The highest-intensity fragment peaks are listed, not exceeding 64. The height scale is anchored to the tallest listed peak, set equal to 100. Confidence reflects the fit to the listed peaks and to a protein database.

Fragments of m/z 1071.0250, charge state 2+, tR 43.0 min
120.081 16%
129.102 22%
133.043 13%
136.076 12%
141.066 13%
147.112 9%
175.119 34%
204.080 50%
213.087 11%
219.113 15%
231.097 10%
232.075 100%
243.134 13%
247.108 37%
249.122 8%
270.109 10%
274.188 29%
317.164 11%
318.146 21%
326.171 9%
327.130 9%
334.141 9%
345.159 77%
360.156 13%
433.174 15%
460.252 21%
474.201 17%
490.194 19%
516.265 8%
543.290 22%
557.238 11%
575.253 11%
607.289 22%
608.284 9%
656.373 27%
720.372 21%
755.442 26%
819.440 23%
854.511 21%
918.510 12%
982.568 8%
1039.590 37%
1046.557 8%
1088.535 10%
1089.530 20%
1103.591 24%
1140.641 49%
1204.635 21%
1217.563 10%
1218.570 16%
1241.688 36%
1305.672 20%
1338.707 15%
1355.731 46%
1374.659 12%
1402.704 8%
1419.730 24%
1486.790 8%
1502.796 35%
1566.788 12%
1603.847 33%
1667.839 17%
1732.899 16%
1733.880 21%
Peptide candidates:
1. C(cam)AIETFNTTGQVVIM(ox)GEVR | very strong
Elemental formula: C90H149N25O31S2; Calculated mass: 2140.0293 Da; Mass error: +2.9 ppm; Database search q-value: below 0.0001; Organism: Prevotella intermedia; Stretches of unproven order: C1-A2, G16-E17
Ions assigned: b2+ (232.075), b3+ (345.159), a2+ (204.080), y11-CH4SO+ (1140.641), y13-CH4SO+ (1355.731), y10-CH4SO+ (1039.590), y12-CH4SO+ (1241.688), y14-CH4SO+ (1502.796), y1+ (175.119), y15-CH4SO+ (1603.847), y2+ (274.188), y6-CH4SO+ (656.373), y7-CH4SO+ (755.442), y13+ (1419.730), y10+ (1103.591), y7+ (819.440), y5+ (607.289), y10-H2O++ (543.290), y8-CH4SO+ (854.511), int IM(ox)G (318.146), y4+ (460.252), y6+ (720.372), y11+ (1204.635), y12+ (1305.672), b4+ (474.201), y15+ (1667.839), F immonium (120.081), y16-CH4SO+ (1732.899), int M(ox)GEV (433.174), int IE (243.134), a1+ (133.043), y8+ (918.510), y14+ (1566.788), b5+ (575.253), a3+ (317.164), b5-H2O+ (557.238), int ET-H2O (213.087), int ET (231.097), int TF (249.122), y13-NH3+ (1402.704), y9+ (1046.557), y9-CH4SO+ (982.568)

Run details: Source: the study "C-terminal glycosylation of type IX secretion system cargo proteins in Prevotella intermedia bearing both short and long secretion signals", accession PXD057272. The specimen is from Prevotella intermedia ATCC 25611 = DSM 20706. Sample conditions: strain: ATCC 25611; medium: brain-heart infusion and tryptic soy broth with hemin, vitamin K and cysteine; time: 24 h growth. Enzymatic digestion was performed using trypsin. MS instrument: Orbitrap Fusion Lumos.